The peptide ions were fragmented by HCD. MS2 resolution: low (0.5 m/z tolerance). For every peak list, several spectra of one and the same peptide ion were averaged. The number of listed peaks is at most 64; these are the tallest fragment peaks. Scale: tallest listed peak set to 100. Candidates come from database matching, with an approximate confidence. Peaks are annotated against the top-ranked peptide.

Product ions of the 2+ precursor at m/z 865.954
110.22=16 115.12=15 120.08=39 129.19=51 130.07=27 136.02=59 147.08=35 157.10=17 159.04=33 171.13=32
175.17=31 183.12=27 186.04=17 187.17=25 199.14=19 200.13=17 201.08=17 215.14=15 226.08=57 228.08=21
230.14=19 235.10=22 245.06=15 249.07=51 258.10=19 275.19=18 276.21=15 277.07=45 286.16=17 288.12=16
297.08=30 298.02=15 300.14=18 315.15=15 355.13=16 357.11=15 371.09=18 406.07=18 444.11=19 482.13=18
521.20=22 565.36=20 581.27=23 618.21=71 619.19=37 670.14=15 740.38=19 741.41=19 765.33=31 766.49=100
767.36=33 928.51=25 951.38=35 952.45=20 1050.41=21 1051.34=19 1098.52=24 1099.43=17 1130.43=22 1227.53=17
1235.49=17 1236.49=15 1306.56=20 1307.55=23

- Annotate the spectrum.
  y1: 147.08
y2: 275.19
y6: 765.33
y7: 928.51
y9: 1098.52
y10: 1227.53
b2: 277.07
y2-NH3: 258.10
y3-NH3: 357.11
a2: 249.07
y4 or y8++: 521.20
F immonium: 120.08
Y immonium: 136.02
y9 iso1: 1099.43

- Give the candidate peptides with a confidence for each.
  IYVQEGIYDEFVKK
Confidence: 0.99